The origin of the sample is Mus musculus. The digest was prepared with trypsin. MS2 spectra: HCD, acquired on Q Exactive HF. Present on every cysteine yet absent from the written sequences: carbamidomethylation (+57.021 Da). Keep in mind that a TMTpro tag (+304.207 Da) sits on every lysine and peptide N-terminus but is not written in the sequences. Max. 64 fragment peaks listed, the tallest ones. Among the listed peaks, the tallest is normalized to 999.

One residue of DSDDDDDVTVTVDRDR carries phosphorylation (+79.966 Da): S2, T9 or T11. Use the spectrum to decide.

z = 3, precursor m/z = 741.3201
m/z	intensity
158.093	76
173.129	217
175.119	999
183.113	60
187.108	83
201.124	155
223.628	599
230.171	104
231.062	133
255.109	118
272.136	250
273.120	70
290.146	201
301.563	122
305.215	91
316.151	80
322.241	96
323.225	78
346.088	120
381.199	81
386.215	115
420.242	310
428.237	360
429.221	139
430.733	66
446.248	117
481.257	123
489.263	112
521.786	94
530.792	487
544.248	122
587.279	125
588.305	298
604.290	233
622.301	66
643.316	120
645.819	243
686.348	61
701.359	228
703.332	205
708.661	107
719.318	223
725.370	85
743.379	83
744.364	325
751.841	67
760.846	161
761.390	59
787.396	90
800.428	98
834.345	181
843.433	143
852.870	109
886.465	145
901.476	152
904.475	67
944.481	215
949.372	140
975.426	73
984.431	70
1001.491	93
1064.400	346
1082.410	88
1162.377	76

When tested against y9++ at 530.792, y10++ at 588.305 and y11++ at 645.819, the placement at S2 holds and the placement at T9 does not. With the modification on S2 there is a fit to y9++ at 530.792, y10++ at 588.305 and y11++ at 645.819; with it on T11 there is not. The site is S2: DS[Phospho]DDDDDVTVTVDRDR.

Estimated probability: 0.99
Annotated peaks:
m/z 158.093: y1-NH3
m/z 173.129: int VT-CO
m/z 175.119: y1
m/z 183.113: int VT-H2O
m/z 201.124: int VT
m/z 223.628: y3++
m/z 231.062: int DD
m/z 272.136: y2-H2O
m/z 273.120: y2-NH3
m/z 290.146: y2
m/z 305.215: intact tag
m/z 316.151: int DVT
m/z 346.088: int DDD
m/z 381.199: y6++
m/z 420.242: b1
m/z 428.237: y3-H2O
m/z 429.221: y3-NH3
m/z 430.733: y7++
m/z 446.248: y3
m/z 481.257: y8++
m/z 489.263: b2-H3PO4
m/z 521.786: y9-H2O++
m/z 530.792: y9++
m/z 544.248: y4-NH3
m/z 588.305: y10++
m/z 604.290: b3-H3PO4
m/z 643.316: y5-NH3
m/z 645.819: y11++
m/z 703.332: y12++
m/z 708.661: precursor-H3PO4+++
m/z 719.318: b4-H3PO4
m/z 743.379: y6-H2O
m/z 744.364: y6-NH3
m/z 751.841: y13-H2O++
m/z 760.846: y13++
m/z 761.390: y6
m/z 834.345: b5-H3PO4
m/z 843.433: y7-NH3
m/z 852.870: y15-H3PO4++
m/z 944.481: y8-NH3
m/z 949.372: b6-H3PO4
m/z 975.426: b15-H3PO4++
m/z 1064.400: b7-H3PO4
m/z 1162.377: b7